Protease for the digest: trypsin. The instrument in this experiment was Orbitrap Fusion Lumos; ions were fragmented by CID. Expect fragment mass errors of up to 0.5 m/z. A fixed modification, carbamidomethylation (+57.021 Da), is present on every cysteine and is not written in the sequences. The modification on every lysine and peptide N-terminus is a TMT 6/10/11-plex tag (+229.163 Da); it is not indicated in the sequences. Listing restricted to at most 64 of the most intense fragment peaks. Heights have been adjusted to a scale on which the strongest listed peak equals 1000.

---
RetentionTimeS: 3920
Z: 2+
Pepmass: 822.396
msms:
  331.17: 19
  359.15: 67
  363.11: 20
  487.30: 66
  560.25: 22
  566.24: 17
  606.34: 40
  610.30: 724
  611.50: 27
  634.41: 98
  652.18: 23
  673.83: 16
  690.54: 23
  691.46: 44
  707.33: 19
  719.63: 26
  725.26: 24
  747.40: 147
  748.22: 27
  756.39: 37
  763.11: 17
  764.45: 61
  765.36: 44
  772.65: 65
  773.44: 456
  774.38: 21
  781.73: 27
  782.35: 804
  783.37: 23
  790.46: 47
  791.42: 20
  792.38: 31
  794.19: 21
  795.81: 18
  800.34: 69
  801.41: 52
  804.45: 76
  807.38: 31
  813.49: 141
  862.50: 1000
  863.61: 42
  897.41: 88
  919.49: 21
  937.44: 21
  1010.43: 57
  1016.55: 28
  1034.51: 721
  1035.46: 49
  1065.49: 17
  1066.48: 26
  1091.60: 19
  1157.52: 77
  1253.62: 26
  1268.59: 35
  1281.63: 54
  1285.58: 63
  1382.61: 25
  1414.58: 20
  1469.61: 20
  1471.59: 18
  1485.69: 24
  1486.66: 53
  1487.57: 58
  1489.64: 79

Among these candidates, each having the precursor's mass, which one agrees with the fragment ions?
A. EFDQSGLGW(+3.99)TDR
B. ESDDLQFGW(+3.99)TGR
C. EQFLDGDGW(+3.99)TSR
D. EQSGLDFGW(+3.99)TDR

Answer: C
Per candidate, the matched b and y ions number 4 for A, 3 for B, 19 for C and 6 for D.

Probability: 0.90
Annotated peaks:
- b_5, 862.50
- y_7, 782.35
- y_5, 610.30
- b_7, 1034.51
- b_4, 747.40
- precursor-H2O++, 813.49
- b_3, 634.41
- y_8, 897.41
- y_10, 1157.52
- b_1, 359.15
- b_2, 487.30
- y_11, 1285.58
- y_9, 1010.43
- b_9, 1281.63
- b_7 M+1, 1035.46
- b_5 M+1, 863.61
- a_3, 606.34
- y_11-NH3, 1268.59
- b_7-H2O, 1016.55
- b_4 M+1, 748.22
- y_5 M+1, 611.50
- a_9, 1253.62
- b_10, 1382.61
- y_6, 725.26
- y_7 M+1, 783.37
- b_6, 919.49
- b_11, 1469.61
- b_8, 1091.60
- y_6-H2O, 707.33